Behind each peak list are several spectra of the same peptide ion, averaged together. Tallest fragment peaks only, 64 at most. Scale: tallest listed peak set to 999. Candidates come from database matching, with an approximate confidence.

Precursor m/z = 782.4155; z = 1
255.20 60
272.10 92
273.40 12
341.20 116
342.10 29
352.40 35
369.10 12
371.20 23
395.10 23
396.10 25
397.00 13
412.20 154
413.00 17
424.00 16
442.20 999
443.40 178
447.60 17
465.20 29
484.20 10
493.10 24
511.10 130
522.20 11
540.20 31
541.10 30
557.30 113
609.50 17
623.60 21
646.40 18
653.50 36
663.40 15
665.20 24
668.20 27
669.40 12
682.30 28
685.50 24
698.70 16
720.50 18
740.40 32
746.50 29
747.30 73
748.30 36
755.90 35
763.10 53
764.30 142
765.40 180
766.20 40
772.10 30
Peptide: PQDAVPR, probability 0.99
Modified residues: none | Molecular formula: C33H55N11O11 | Intensity explained: 68% | Cleavages seen: 4 of 6 | Protein's organism: Escherichia coli
Peak annotations:
  272.10 y2
  442.20 y4
  557.30 y5
  341.20 b3
  412.20 b4
  511.10 b5
  764.30 p-H2O
  765.40 p-NH3
  443.40 y4 isotope

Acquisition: The sample originates from Escherichia coli. The fragments were produced by CID. Fragment tolerance: 0.5 m/z.